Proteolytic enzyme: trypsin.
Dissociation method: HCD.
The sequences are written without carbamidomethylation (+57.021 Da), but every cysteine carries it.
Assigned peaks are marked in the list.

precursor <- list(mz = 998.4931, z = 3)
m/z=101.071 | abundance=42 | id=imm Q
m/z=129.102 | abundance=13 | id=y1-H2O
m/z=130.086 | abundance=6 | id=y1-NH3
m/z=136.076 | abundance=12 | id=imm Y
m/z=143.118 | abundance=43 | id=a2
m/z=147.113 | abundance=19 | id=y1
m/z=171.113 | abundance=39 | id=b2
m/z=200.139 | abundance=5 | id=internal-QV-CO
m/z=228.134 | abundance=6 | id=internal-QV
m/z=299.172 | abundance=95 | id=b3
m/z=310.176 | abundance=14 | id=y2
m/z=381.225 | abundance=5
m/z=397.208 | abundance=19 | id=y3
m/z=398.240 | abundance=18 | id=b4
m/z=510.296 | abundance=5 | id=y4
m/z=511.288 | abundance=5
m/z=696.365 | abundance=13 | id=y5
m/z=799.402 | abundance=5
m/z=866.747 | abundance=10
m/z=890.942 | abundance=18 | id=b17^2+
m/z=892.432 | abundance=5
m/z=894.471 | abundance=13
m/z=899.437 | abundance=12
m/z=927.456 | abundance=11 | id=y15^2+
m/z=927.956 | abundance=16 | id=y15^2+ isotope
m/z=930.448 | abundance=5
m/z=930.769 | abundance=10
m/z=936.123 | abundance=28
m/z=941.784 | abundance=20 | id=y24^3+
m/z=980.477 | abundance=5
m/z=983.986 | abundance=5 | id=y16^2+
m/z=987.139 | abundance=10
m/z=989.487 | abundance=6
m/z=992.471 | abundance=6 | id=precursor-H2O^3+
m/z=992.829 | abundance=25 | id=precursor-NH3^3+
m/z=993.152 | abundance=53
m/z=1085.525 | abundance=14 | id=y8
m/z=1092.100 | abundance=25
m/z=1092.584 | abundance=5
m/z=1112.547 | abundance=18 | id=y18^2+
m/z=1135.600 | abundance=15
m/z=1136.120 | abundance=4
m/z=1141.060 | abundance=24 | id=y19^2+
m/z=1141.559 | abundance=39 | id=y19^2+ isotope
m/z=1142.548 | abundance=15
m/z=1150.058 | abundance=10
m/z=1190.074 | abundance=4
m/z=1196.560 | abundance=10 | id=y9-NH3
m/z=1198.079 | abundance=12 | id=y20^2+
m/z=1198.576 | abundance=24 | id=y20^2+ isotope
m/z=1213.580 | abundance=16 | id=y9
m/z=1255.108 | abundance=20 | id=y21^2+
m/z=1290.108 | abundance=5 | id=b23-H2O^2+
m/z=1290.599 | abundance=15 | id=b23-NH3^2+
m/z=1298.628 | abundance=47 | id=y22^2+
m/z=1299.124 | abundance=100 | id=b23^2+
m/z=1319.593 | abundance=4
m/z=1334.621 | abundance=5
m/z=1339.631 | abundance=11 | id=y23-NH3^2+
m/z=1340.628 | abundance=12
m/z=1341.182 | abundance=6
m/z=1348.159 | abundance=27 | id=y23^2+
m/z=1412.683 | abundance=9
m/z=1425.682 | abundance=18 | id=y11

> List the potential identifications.
GIQVSNNGPCLGSRKPDQPYEWLSYK (very strong, 99%)